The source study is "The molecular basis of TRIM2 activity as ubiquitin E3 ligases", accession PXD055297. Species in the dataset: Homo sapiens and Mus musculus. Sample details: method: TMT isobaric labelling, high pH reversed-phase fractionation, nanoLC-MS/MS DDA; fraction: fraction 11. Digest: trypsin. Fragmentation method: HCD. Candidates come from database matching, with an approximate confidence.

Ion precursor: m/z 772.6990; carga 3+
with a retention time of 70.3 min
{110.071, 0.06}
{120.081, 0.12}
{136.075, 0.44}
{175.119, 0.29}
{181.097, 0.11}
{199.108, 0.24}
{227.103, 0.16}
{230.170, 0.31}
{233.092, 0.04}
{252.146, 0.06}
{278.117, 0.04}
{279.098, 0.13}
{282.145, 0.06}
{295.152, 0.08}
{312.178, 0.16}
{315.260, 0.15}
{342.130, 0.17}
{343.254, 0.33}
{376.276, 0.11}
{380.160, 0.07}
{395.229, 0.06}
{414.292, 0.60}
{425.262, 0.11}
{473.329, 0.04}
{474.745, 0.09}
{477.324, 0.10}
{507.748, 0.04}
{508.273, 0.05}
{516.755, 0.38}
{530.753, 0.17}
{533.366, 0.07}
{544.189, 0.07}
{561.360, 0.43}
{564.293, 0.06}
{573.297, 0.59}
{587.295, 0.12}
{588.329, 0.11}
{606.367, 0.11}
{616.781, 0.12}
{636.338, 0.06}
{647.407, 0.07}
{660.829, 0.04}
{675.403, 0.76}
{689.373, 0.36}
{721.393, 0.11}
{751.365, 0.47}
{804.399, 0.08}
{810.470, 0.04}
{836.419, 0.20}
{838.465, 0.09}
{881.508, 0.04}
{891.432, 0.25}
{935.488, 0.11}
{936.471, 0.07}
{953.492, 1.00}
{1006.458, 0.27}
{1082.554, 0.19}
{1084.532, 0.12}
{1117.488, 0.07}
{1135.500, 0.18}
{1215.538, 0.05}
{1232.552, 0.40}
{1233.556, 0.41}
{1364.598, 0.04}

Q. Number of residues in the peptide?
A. 17 residues in total.

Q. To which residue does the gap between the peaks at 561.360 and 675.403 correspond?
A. The peaks are 114.043 apart, matching asparagine (N) with residue mass 114.043.

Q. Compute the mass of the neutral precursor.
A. From (m/z − 1.00728) × 3 we get 2315.075 Da.

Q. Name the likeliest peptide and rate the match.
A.
  [TMT6plex]-IAFNYDMPEDSDTYLHR (confidence 0.99)

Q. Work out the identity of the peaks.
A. imm(H) = 110.07, imm(F) = 120.08, imm(Y) = 136.08, y1+ = 175.12, PE-CO internal = 199.11, PE internal = 227.10, tag ion = 230.17, YD internal = 279.10, y2-NH3+ = 295.15, y2+ = 312.18, a1+ = 315.26, PED internal = 342.13, b1+ = 343.25, b2+ = 414.29, y3+ = 425.26, a3+ = 533.37, PEDSD internal = 544.19, b3+ = 561.36, y4+ = 588.33, y10++ = 616.78, a4+ = 647.41, b4+ = 675.40, y5+ = 689.37, y6+ = 804.40, a5+ = 810.47, b5+ = 838.47, y7+ = 891.43, b6-H2O+ = 935.49, b6-NH3+ = 936.47, b6+ = 953.49, y8+ = 1006.46, b7+ = 1084.53, y9-H2O+ = 1117.49, y9+ = 1135.50, y10-NH3+ = 1215.54, y10+ = 1232.55, y10+ M+1 = 1233.56